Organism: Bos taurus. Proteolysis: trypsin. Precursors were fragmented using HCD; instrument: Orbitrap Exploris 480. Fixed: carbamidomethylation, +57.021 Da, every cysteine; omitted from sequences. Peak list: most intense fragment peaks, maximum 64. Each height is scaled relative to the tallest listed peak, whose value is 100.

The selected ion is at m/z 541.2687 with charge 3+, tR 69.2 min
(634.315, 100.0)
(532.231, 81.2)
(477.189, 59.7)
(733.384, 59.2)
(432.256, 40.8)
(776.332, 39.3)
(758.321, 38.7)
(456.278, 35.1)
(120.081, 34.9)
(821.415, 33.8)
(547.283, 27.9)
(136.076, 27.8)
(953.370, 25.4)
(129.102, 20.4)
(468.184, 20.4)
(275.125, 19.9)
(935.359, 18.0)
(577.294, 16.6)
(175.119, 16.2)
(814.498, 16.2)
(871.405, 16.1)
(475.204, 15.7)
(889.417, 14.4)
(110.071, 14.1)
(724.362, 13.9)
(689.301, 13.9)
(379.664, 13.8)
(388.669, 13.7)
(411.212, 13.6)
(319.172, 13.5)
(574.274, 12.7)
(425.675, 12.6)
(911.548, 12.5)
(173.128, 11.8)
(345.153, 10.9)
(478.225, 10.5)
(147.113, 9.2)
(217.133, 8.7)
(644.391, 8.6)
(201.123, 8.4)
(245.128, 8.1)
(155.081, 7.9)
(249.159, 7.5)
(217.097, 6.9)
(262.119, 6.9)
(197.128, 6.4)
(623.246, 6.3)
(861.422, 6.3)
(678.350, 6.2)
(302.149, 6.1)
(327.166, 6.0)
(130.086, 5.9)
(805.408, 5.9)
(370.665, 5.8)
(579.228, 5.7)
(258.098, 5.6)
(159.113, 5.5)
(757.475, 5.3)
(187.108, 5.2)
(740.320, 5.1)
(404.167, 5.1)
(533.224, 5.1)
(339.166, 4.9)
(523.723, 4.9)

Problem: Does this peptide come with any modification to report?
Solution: The answer is no.

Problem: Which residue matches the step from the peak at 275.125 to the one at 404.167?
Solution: Observed difference: 129.042. Matching residue: glutamate (E). Residue mass: 129.043.

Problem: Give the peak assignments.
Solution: Imm-H (110.071); VS-28 internal (159.113); SI-28 internal (173.128); y1 (175.119); VS internal (187.108); SI internal (201.123); b2 (275.125); y3-17 (302.149); y3 (319.172); b6^2 (345.153); b7-18^2 (379.664); b7^2 (388.669); b3 (404.167); y4 (432.256); b4 (475.204); y5 (547.283); b5 (574.274); y6 (634.315); b6 (689.301); y7 (733.384); b7-18 (758.321); b7 (776.332); a8 (861.422); b8-18 (871.405); b8 (889.417)

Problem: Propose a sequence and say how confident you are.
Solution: HHEAVDSIVSDISGR (confidence 0.99)

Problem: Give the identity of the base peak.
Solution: mz=634.315; ion=y6; description=the last 6 residues (SDISGR), charge 1+

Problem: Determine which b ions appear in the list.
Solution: b2, b3, b4, b5, b6, b7 and b8.